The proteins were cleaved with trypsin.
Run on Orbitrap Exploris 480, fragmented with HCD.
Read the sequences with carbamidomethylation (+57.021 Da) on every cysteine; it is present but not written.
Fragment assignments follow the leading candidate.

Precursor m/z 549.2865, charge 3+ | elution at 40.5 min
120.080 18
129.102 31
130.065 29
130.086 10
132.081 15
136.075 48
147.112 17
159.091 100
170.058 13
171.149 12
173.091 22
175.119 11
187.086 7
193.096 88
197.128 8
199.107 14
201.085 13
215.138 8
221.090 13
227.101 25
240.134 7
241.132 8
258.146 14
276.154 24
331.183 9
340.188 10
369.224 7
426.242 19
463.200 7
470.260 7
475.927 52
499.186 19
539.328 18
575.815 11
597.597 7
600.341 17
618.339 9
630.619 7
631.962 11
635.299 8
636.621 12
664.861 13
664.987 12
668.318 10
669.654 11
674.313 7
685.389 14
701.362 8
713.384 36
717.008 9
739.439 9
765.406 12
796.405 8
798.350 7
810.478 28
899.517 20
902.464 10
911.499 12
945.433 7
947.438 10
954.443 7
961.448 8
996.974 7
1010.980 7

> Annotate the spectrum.
m/z 147.112: y1 +K
m/z 276.154: y2 +E
m/z 618.339: y5 +VKD
m/z 765.406: y6 +F
m/z 902.464: y7 +H
m/z 600.341: y10^2+ +IAL
m/z 664.861: y11^2+ +E
m/z 713.384: y12^2+ +P
m/z 475.927: y12^3+
m/z 221.090: b2 +GY
m/z 129.102: y1-H2O
m/z 130.086: y1-NH3
m/z 258.146: y2-H2O
m/z 130.065: y2-NH3^2+
m/z 187.086: y3-H2O^2+
m/z 193.096: a2
m/z 120.080: Imm-F
m/z 136.075: Imm-Y

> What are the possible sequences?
{"GYPEIALHFVKDEK": "highly likely"}